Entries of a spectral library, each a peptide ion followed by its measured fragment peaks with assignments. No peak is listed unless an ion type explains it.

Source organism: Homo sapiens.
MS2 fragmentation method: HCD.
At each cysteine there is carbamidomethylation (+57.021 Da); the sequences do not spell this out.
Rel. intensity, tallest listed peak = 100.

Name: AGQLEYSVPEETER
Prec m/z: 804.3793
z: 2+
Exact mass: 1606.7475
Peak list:
1351.633   12 = y(11)
1238.553   33 = y(10)
1220.548   6 = y(10)-H2O
1109.512   60 = y(9)
946.447   48 = y(8)
859.416   18 = y(7)
760.348   100 = y(6)
743.322   5 = y(6)-NH3
731.343   4 = b(7)-H2O
662.313   2 = b(6)
534.256   8 = y(4)
499.256   8 = b(5)
481.240   2 = b(5)-H2O
405.210   5 = y(3)
371.192   2 = QLE internal
370.209   7 = b(4)
342.214   5 = a(4)
257.125   27 = b(3)
243.134   5 = LE internal
229.129   2 = a(3)
197.129   2 = VP internal
186.088   8 = GQ internal
175.119   6 = y(1)
129.066   6 = b(2)
Chance of being right: 99%

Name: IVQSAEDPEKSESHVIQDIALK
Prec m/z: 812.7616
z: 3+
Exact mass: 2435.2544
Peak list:
1339.729   31 = y(12)
1123.647   18 = y(10)
1104.052   26 = y(20)-NH3++
1048.535   37 = y(19)++
904.974   20 = y(16)++
899.556   35 = y(8)
847.461   100 = y(15)++
800.490   85 = y(7)
734.416   20 = y(13)++
687.405   29 = y(6)
559.347   19 = y(5)
444.319   70 = y(4)
357.178   21 = IQD internal
355.198   25 = PEK internal
341.219   23 = b(3)
331.235   46 = y(3)
260.198   28 = y(2)
228.134   35 = VQ internal
227.103   23 = PE internal
213.160   39 = b(2)
185.165   100 = a(2)
147.113   38 = y(1)
130.087   29 = y(1)-NH3
129.103   40 = y(1)-H2O
110.072   25 = immonium H
Chance of being right: 99%

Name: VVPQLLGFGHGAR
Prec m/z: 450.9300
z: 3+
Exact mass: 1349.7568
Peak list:
1055.588   7 = y(10)
927.520   48 = y(9)
814.436   58 = y(8)
701.351   100 = y(7)
684.332   5 = y(7)-NH3
644.331   17 = y(6)
576.820   24 = y(11)++
528.295   9 = y(10)++
519.785   38 = y(10)-NH3++
497.260   35 = y(5)
464.264   23 = y(9)++
440.240   16 = y(4)
407.721   29 = y(8)++
384.883   71 = y(11)+++
351.179   29 = y(7)++
339.205   36 = PQL internal
322.669   10 = y(6)++
303.179   33 = y(3)
249.134   12 = y(5)++
242.152   5 = QL internal
227.177   4 = LL internal
226.120   85 = PQ internal
220.623   19 = y(4)++
214.156   12 = QL-CO internal
199.182   13 = LL-CO internal
199.145   21 = b(2)
198.125   20 = PQ-CO internal
197.130   5 = VP internal
195.090   5 = GH internal
175.120   13 = y(1)
171.150   72 = a(2)
120.082   16 = immonium F
110.072   13 = immonium H
Chance of being right: 99%